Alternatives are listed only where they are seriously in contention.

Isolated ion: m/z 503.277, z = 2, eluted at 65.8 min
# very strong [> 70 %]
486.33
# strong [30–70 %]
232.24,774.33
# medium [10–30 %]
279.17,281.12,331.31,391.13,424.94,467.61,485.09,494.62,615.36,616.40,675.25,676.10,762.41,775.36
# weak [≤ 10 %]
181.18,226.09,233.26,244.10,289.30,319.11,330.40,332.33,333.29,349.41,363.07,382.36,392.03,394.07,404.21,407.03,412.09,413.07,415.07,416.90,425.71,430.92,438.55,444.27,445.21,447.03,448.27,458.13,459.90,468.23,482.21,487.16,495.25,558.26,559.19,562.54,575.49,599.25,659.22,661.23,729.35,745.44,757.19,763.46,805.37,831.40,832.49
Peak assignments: 232.24 = y2 +GR | 331.31 = y3 +V | 444.27 = y4 +L | 558.26 = y5 +N | 615.36 = y6 +G | 762.41 = y7 +F | 244.10 = b2 +(carb)-SI | 391.13 = b3 +F | 448.27 = b4 +G | 675.25 = b6 +NL | 774.33 = b7 +V | 831.40 = b8 +G | 226.09 = b2-H2O | 392.03 = b3 iso1 | 559.19 = y5 iso1 | 616.40 = y6 iso1 | 763.46 = y7 iso1 | 775.36 = b7 iso1 | 832.49 = b8 iso1
ID: (carb)-SIFGNLVGR, 90%
Modified residues: carbamylation on the N-terminus
Molecular formula: C44H72N14O13
Matched intensity: 47%
Species: Mus musculus
Residues the ladder does not order: S1-I2

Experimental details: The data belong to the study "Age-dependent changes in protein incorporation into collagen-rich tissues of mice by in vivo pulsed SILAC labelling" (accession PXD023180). Origin (species): Mus musculus. Sample details: treatment: pulsed SILAC heavy lysine diet. Digestion protease: trypsin. MS2 fragmentation method: CID. Fragment tolerance: 0.5 m/z.